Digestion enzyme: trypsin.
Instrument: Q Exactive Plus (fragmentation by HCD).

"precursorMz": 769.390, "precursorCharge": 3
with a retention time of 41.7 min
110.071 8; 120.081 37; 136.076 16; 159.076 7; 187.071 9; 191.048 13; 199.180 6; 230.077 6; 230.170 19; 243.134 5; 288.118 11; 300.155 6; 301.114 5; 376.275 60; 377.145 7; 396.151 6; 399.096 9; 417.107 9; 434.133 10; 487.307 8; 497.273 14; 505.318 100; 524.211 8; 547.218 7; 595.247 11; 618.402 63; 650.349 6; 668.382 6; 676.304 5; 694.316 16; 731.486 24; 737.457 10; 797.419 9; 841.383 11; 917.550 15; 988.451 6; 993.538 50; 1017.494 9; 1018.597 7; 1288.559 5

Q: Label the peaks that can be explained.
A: {"y_1 +K(tmt)": 376.275, "y_2 +E": 505.318, "y_3 +I": 618.402, "y_4 +L": 731.486, "y_6 +GE": 917.550, "y_7 +T": 1018.597, "b_3 +EEH": 396.151, "b_5 +AG": 524.211, "b_6 +A": 595.247, "b_7 +V": 694.316, "b_8 +F": 841.383, "b_9 +F": 988.451, "b_12 +NDA": 1288.559, "y_2-H2O": 487.307, "b_7-H2O": 676.304, "TG internal": 159.076, "DA internal": 187.071, "ND internal": 230.077, "EL internal": 243.134, "DAT internal": 288.118, "GEL internal": 300.155, "NDA internal": 301.114, "FND internal": 377.145, "Imm-H": 110.071, "Imm-F": 120.081, "intact tag": 230.170}

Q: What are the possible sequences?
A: EEHAGAVFFNDATGELIEK(tmt) (firm, 99%)

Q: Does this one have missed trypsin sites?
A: Missed cleavages: none.

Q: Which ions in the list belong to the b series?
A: b3, b5, b6, b7, b8, b9 and b12.

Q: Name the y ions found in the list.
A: y1, y2, y3, y4, y6 and y7.